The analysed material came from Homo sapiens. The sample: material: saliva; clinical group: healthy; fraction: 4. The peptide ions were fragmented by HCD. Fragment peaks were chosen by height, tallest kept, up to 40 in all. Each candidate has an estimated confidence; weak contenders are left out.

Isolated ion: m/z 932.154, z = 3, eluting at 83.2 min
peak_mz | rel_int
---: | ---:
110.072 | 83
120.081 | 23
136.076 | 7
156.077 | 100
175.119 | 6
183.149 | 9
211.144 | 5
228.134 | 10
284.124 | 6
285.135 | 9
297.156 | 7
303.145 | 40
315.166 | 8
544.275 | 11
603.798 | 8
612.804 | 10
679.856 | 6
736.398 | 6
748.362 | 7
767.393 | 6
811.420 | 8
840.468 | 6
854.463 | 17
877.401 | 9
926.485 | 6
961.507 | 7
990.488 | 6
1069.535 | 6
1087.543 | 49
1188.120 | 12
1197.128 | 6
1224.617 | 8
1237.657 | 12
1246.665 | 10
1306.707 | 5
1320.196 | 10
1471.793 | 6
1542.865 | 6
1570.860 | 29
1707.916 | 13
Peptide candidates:
1. LNSVQSSERPLFLVHPIEGSTTVFH	firm, 99%
Mods: none | Chemical formula: C126H196N34O38 | Monoisotopic mass: 2793.4450 Da | Backbone bonds with an ion: 12 of 24 | Source protein: Fatty acid synthase (FASN, P49327) | Measured neutral mass: 2793.440 Da
Assignments:
156.077: y1 +H
303.145: y2 +F
748.362: y7
877.401: y8 +E
990.488: y9 +I
1087.543: y10 +P
544.275: y10++
612.804: y11++ +H
228.134: b2 +LN
315.166: b3 +S
679.856: b12++
1471.793: b13 +L
736.398: b13++
1570.860: b14 +V
1707.916: b15 +H
854.463: b15++
1197.128: b22++
1246.665: b23++ +V
1320.196: b24++ +F
285.135: y2-H2O
1069.535: y10-H2O
603.798: y11-H2O++
297.156: b3-H2O
1188.120: b22-H2O++
1237.657: b23-H2O++
1542.865: a14
926.485: parent-NH3+++
183.149: internal-PL-CO
211.144: internal-PL
110.072: H immonium
120.081: F immonium